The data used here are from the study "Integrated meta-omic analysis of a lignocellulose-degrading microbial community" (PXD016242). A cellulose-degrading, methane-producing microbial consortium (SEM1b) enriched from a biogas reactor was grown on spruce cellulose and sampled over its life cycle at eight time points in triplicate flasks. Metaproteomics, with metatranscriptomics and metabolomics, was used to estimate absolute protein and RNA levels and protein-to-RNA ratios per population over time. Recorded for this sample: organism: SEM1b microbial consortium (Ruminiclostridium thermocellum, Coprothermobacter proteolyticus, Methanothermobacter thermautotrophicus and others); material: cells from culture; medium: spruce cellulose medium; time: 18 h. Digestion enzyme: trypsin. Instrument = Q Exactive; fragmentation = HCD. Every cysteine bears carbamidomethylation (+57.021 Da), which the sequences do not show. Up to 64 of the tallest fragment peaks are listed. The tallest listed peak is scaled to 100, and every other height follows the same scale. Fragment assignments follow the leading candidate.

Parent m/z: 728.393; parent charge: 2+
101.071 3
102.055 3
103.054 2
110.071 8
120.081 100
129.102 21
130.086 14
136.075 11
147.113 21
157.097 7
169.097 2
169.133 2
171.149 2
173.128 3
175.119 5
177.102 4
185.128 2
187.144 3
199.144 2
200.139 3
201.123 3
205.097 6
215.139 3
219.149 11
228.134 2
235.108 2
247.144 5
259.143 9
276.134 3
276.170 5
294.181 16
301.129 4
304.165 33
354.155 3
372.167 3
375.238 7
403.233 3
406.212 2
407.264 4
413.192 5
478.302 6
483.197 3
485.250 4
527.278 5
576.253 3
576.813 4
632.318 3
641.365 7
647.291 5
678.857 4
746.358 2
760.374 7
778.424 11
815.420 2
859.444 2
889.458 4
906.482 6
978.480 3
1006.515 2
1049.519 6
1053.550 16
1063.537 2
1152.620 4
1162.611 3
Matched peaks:
147.113 y1
294.181 y2
407.264 y3
478.302 y4
641.365 y5
778.424 y6
906.482 y7
1053.550 y8
527.278 y8(2+)
1152.620 y9
576.813 y9(2+)
678.857 y11(2+)
157.097 b2
304.165 b3
403.233 b4
815.420 b7
978.480 b8
1049.519 b9
1162.611 b10
130.086 y1-NH3
889.458 y7-NH3
129.102 a2
276.170 a3
375.238 a4
177.102 int GF-CO
185.128 int AL
205.097 int GF
219.149 int FV-CO
235.108 int YA
247.144 int FV
276.134 int FQ
301.129 int HY
372.167 int HYA
413.192 int FQH
485.250 int HYAL
576.253 int FQHY
101.071 Q immonium
110.071 H immonium
120.081 F immonium
136.075 Y immonium
Peptide: VGFVFQHYALFK
Posterior probability: 0.99
Intensity explained: 84%
Bonds covered: 11 of 11
Protein match: Sulfate ABC transporter, ATPase subunit (Cthe_2534, A3DIF7)
Location: 76-87
Observed mass: 1454.771 Da
Residues whose order the peaks leave open: none